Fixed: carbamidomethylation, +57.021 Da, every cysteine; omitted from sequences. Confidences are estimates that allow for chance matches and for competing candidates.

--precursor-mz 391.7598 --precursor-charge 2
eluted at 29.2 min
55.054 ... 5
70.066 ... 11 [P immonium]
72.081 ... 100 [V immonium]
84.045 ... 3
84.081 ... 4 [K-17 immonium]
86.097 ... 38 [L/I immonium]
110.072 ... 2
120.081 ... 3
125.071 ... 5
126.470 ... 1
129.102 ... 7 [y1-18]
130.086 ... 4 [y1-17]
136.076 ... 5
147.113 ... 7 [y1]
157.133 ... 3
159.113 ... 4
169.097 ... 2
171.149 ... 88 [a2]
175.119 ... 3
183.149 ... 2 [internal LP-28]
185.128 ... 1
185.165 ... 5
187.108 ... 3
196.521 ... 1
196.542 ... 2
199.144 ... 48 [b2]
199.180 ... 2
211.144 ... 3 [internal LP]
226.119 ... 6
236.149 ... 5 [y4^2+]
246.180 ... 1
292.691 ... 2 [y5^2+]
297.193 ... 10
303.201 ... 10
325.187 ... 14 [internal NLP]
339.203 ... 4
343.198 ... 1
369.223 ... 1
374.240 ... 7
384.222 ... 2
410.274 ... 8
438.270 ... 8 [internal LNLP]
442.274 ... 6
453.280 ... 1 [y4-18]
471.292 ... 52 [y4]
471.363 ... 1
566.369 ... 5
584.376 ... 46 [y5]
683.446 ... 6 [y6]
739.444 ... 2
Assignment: VVLNLPK
ID confidence: 85%
Mods: none
Molecular formula: C37H67N9O9
Theoretical neutral mass: 781.5062 Da
Mass error: -1.4 ppm
From protein: DUF726-domain-containing protein (SMACR_04960, A0A8S9A7Y3)
Residues: 13-19
Species: Sordaria macrospora
Order taken from the database: N4-P6

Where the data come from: Species of origin: Sordaria macrospora. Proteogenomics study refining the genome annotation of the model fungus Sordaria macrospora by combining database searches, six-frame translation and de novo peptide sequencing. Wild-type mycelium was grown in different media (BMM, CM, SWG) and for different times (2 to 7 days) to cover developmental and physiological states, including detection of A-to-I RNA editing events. The sample: strain: R19027 (wild type); genotype: wild type; genome: PRJNA391581; material: mycelium; time: 7 days; medium: BMM liquid medium; method: trypsin digestion, pH 8. Digest: trypsin.